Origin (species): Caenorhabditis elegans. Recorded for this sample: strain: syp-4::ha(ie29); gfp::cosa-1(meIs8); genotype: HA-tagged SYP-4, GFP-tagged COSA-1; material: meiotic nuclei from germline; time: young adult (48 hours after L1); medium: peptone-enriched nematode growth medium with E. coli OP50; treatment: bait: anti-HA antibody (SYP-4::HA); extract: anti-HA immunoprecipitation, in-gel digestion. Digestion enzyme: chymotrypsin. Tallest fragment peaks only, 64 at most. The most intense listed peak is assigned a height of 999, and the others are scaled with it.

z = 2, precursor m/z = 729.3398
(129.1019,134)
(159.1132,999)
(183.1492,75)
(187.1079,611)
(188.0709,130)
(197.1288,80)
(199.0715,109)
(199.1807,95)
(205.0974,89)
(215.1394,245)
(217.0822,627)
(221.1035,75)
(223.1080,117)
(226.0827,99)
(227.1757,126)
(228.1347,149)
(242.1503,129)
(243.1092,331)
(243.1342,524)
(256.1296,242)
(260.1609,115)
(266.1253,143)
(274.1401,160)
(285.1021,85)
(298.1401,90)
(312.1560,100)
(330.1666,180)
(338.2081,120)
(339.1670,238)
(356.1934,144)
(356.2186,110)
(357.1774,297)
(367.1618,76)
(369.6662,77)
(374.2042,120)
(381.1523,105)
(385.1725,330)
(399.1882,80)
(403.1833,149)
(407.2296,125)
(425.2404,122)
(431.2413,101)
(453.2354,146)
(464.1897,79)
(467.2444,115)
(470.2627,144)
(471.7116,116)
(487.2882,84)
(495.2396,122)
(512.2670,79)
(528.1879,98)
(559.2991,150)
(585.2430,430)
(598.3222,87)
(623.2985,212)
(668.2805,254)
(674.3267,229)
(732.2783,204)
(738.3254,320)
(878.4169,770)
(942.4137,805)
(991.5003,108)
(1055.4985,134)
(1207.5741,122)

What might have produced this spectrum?
SVSELPIM(ox)HQDW (99%)

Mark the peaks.
| m/z | ion |
|---|---|
| 159.1132 | a2 |
| 187.1079 | b2 |
| 205.0974 | y1 |
| 256.1296 | b3-18 |
| 274.1401 | b3 |
| 312.1560 | SEL-18 internal |
| 330.1666 | SEL internal |
| 381.1523 | HQD internal |
| 385.1725 | b4-18 |
| 403.1833 | b4 |
| 471.7116 | y7^2+ |
| 495.2396 | PIM(ox)H internal |
| 528.1879 | M(ox)HQD internal |
| 585.2430 | y4 |
| 623.2985 | PIM(ox)HQ internal |
| 668.2805 | y5-64 |
| 732.2783 | y5 |
| 738.3254 | PIM(ox)HQD internal |
| 878.4169 | y7-64 |
| 942.4137 | y7 |
| 991.5003 | y8-64 |
| 1055.4985 | y8 |
| 1207.5741 | y10-64 |

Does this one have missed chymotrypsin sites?
None.

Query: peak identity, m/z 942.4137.
What appears at m/z 942.4137 is y7, namely the last 7 residues (PIMHQDW), charge 1+.

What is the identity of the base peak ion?
m/z 159.1132 is a2: the first 2 residues (SV), charge 1+, minus CO.

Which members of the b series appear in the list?
b2, b3 and b4.